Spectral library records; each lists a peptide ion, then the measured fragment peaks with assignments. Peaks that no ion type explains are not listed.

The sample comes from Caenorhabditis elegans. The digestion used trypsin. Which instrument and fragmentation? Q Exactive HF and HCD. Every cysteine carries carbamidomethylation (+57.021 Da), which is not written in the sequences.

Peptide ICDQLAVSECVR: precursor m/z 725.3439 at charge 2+
101.071 15 Q immonium
133.043 8 C(cam) immonium
175.119 14 y1
242.150 8 internal-QL
246.127 12 a2
274.121 48 b2
276.065 8 internal-CD
357.174 9 internal-DQL
404.123 29 internal-CDQ
517.209 34 b4
650.290 64 y5
749.359 46 y6
820.398 100 y7
933.479 29 y8
1061.541 12 y9
1176.572 46 y10
Certainty: 99%

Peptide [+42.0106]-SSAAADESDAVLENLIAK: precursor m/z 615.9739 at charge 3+
129.102 9 y1-H2O
143.082 7 internal-AA
147.112 8 y1
159.077 9 internal-SA
187.070 15 internal-AD
199.072 49 b2-H2O
217.082 22 b2
218.150 30 y2
243.133 5 internal-LE
244.092 6 internal-EN
245.076 10 internal-DE
258.108 8 internal-AAD
270.108 62 b3-H2O
288.120 67 b3
331.235 10 y3
357.177 32 internal-LEN
359.156 52 b4
430.194 9 b5
470.261 23 internal-LENL
558.359 8 y5
687.405 53 y6
800.485 100 y7
899.552 23 y8
970.596 7 y9
1172.651 8 y11
Certainty: 99%

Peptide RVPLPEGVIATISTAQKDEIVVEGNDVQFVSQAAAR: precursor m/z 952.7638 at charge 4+
287.098 10 internal-GND
317.193 25 y3
388.231 30 y4
416.141 9 internal-EGND
466.314 25 b4
481.295 10 b9²⁺
516.286 26 y5
558.327 10 b11-H2O²⁺
567.333 19 b11²⁺
603.321 87 y6
702.387 48 y7
848.498 19 b8
849.457 88 y8
960.493 9 y9-NH3
961.585 21 b9
977.517 100 y9
1003.551 73 b19²⁺
1032.614 10 b10
1060.092 61 b20²⁺
1076.583 21 y10
1109.620 27 b21²⁺
1159.161 21 b22²⁺
1191.609 10 y11
1223.694 7 b23²⁺
1246.749 18 b12
1305.663 10 y12
1362.666 43 y13
1434.842 9 b14
1491.719 11 y14
1505.858 11 b15
1633.942 11 b16
Certainty: 99%

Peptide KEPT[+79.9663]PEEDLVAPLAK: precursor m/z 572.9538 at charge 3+
129.102 27 y1-H2O
143.118 5 internal-VA-CO
147.113 7 y1
169.097 7 b3-H2O²⁺
171.113 7 internal-VA
183.149 11 internal-PL-CO
199.108 5 internal-EP-CO
200.139 6 y2-H2O
201.123 17 y2-NH3
209.092 10 internal-EP-H2O
211.144 13 internal-PL
214.647 8 y4²⁺
218.150 32 y2
227.067 7 internal-ED-H2O
227.102 8 internal-EP
229.118 6 internal-DL
240.134 23 b2-H2O
245.077 7 internal-ED
258.145 11 b2
279.074 5 internal-PT[+79.9663]
282.182 25 internal-APL
331.235 8 y3
332.669 10 b6-H3PO4²⁺
338.135 5 internal-PEE-H2O
353.218 14 internal-APLA
355.197 6 b3
356.144 4 internal-PEE
381.251 4 internal-LVAP
397.190 5 b7-H3PO4²⁺
410.278 5 y4-H2O
428.287 100 y4
438.235 33 b4-H3PO4
454.704 10 b8-H3PO4²⁺
471.173 8 internal-PEED
499.324 85 y5
511.247 7 b9-H3PO4²⁺
535.288 4 b5-H3PO4
536.213 9 b4
598.392 74 y6
664.329 13 b6-H3PO4
711.476 14 y7
749.240 8 internal-PT[+79.9663]PEED
762.304 10 b6
793.370 4 b7-H3PO4
826.504 16 y8
891.354 5 b7
908.402 22 b8-H3PO4
955.545 6 y9
988.364 6 b8-H2O
1006.376 38 b8
1021.488 11 b9-H3PO4
1119.460 12 b9
Certainty: 99%

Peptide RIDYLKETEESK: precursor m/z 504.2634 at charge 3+
129.102 100 y1-H2O
130.086 21 y1-NH3
136.076 21 Y immonium
147.113 33 y1
234.145 31 y2
385.220 29 b3
548.282 27 b4
593.279 10 y5
633.372 6 a5
661.367 20 b5
722.316 12 y6
Certainty: 99%